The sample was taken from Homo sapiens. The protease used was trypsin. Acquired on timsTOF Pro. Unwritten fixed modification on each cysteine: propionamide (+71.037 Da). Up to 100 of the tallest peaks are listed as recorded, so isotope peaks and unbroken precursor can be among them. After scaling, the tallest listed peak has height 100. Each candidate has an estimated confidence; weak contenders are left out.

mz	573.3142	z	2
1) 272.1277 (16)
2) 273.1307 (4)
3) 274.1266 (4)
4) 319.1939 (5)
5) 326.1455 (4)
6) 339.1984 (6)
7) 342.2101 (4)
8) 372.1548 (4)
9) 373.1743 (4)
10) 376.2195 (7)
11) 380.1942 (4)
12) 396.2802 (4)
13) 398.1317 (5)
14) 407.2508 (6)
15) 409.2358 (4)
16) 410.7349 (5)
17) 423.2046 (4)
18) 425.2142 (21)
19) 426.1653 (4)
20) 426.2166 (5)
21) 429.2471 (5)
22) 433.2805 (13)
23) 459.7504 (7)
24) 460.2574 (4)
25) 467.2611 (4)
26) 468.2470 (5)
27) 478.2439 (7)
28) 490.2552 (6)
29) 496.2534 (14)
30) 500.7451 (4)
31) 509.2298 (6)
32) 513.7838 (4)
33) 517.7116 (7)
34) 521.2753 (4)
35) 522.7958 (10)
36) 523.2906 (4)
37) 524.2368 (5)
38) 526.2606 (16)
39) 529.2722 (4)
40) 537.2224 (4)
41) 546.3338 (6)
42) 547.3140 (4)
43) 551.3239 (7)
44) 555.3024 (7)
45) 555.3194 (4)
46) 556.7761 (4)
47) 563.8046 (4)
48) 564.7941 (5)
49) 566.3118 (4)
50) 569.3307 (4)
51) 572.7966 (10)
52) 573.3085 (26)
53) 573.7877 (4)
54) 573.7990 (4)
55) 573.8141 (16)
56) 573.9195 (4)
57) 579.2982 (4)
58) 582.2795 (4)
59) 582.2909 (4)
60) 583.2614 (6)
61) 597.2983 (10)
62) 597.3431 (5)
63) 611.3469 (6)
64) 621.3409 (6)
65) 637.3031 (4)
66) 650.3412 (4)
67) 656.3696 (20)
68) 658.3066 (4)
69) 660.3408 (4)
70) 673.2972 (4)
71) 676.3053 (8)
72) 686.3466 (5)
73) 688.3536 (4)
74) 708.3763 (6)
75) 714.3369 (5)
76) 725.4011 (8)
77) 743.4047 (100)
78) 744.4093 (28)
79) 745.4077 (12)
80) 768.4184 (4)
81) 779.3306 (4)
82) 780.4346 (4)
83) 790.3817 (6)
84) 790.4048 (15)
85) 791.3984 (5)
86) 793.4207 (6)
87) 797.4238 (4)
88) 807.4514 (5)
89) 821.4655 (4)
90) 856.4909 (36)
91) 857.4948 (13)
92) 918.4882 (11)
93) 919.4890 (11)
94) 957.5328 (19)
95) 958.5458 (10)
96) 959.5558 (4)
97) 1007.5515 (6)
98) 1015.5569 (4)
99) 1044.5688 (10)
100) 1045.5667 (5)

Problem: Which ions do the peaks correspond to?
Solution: 319.1939 -> y3 +ATK | 569.3307 -> y5 +HL | 656.3696 -> y6 +S | 743.4047 -> y7 +S | 856.4909 -> y8 +I | 957.5328 -> y9 +T | 1044.5688 -> y10 +S | 522.7958 -> y10 2+ | 490.2552 -> b5 | 714.3369 -> b7 +SH | 551.3239 -> y5-H2O | 725.4011 -> y7-H2O | 513.7838 -> y10-H2O 2+ | 272.1277 -> b3-H2O | 686.3466 -> a7 | 564.7941 -> prec-NH3 2+ | 573.3085 -> prec 2+ | 425.2142 -> int. ISSH | 273.1307 -> b3-H2O M+1 | 426.2166 -> int. ISSH M+1 | 573.8141 -> prec 2+ M+1 | 744.4093 -> y7 M+1 | 745.4077 -> y7 M+2 | 857.4948 -> y8 M+1 | 1045.5667 -> y10 M+1

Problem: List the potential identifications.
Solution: TSTISSHLATK (confidence 0.99)

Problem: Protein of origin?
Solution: Dihydropteridine reductase (QDPR, P09417), residues 114 to 124.